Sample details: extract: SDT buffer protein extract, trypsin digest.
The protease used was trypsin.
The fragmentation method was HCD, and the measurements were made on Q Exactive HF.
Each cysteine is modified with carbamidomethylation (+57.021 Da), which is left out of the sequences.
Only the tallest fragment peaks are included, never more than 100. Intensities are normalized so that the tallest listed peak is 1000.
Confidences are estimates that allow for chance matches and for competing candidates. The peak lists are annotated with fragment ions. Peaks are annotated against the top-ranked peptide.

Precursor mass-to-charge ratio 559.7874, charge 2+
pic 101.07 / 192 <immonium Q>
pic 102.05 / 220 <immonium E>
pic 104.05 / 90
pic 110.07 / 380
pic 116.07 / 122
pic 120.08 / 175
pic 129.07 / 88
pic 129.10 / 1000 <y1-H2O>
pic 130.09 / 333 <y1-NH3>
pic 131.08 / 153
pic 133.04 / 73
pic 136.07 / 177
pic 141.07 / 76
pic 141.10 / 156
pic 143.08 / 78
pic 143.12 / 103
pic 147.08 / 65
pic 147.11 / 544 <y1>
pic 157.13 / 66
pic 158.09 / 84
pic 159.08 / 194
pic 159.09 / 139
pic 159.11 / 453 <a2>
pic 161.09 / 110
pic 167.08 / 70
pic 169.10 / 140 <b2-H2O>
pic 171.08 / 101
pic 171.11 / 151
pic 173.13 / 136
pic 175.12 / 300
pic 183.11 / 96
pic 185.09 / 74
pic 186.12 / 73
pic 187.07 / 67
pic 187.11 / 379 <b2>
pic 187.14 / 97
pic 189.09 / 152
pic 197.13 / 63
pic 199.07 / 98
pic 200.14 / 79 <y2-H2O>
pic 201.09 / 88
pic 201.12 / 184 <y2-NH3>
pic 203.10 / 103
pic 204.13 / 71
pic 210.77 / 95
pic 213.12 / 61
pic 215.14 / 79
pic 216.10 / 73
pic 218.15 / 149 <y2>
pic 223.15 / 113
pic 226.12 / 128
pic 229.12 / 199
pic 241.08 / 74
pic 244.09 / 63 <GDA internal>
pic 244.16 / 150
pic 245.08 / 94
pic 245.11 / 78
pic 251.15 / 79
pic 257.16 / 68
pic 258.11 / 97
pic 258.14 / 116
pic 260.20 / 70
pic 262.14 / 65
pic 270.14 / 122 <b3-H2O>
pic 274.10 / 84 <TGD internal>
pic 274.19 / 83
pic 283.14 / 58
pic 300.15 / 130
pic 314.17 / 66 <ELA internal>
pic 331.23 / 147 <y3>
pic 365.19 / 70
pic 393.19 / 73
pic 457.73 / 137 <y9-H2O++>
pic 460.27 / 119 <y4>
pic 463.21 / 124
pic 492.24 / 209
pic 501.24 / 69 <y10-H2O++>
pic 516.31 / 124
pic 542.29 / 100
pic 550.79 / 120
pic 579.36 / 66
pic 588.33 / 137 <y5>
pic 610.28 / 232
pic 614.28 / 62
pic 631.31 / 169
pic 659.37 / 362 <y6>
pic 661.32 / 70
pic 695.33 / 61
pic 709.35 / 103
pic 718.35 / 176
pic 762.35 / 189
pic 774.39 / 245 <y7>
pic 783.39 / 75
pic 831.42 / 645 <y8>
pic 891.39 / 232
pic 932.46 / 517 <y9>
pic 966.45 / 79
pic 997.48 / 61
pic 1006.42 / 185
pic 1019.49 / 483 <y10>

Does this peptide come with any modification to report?
Nope.

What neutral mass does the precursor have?
1117.560 Da, the result of (m/z minus 1.00728) times 2.

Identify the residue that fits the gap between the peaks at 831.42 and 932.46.
The match is threonine (T): gap 101.04, residue mass 101.05.

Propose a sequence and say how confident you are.
VSTGDAQELAK
Confidence in the match: near certain

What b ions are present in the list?
b2.

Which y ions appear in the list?
y1, y2, y3, y4, y5, y6, y7, y8, y9 and y10.

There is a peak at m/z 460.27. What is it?
m/z 460.27, ion y4, the last 4 residues (ELAK), charge 1+.